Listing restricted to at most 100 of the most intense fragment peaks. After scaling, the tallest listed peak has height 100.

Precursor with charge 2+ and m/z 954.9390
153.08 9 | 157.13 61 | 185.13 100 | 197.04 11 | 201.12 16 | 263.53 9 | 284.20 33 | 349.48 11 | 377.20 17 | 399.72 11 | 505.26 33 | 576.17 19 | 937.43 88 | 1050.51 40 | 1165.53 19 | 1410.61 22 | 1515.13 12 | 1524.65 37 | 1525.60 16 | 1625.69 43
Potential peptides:
1. ALVTDDEDIDW[Dioxidation]VQTEK: probable
Mods: dioxidation on W11; Formula: C81H125N19O34; Calculated mass: 1907.8636 Da; Error: -0.1 ppm; Matched intensity: 80%; Order not fixed by the main ion series: A1-L2, D5-E7, D10-V12, T14-K16
Fragment assignments: 185.13 -> b(2) | 937.43 -> y(7) | 157.13 -> a(2) | 1625.69 -> y(13) | 1050.51 -> y(8) | 1524.65 -> y(12) | 505.26 -> y(4) | 284.20 -> b(3) | 1165.53 -> y(9) | 377.20 -> y(3) | 201.12 -> internal VT

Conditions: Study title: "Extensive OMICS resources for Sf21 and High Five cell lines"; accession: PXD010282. Species listed for the study: Spodoptera frugiperda and Trichoplusia ni. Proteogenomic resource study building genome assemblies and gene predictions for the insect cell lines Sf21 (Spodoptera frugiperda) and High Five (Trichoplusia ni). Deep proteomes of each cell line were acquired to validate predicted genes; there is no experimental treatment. Sample details: strain: High Five; material: cells; extract: tryptic peptides, high pH reversed-phase prefractionated; method: MaxQuant Andromeda peak list, HCD FTMS. Proteins were subjected to digestion with trypsin. The peak lists were processed by MaxQuant, which moves fragments of known charge to their 1+ m/z.